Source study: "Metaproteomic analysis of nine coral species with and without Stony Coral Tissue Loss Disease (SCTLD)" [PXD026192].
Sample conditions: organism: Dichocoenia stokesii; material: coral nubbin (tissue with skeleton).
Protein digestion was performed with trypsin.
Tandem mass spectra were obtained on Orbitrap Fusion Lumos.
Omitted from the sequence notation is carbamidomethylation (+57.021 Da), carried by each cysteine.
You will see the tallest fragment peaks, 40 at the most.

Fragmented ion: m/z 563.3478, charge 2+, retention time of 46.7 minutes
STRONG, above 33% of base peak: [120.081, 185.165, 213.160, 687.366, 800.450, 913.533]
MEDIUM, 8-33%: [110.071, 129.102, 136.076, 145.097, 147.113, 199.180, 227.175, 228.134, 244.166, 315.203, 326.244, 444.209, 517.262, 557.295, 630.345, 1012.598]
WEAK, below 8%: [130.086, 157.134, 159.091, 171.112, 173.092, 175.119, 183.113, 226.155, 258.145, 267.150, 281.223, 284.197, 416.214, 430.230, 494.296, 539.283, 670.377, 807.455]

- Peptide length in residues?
  A total of 11 residues.

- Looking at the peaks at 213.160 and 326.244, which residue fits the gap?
  The separation is 113.084, consistent with leucine or isoleucine (L/I) at residue mass 113.084.

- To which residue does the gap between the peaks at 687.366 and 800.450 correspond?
  The gap comes to 113.084. The residue that fits is leucine or isoleucine (L/I), residue mass 113.084.

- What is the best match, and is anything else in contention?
  IVILGISN(deam)APK
Confidence: secure

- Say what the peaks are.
  147.113 = y1, 244.166 = y2, 315.203 = y3, 430.230 = y4, 517.262 = y5, 630.345 = y6, 687.366 = y7, 800.450 = y8, 913.533 = y9, 1012.598 = y10, 213.160 = b2, 326.244 = b3, 129.102 = y1-H2O, 130.086 = y1-NH3, 226.155 = y2-H2O, 185.165 = a2, 171.112 = internal-LG, 199.180 = internal-IL-CO, 227.175 = internal-IL, 258.145 = internal-GIS, 284.197 = internal-ILG

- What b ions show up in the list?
  b2 and b3.

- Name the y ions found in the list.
  y1, y2, y3, y4, y5, y6, y7, y8, y9 and y10.

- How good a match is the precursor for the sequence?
  Calculated m/z: 563.3475; error: +0.5 ppm.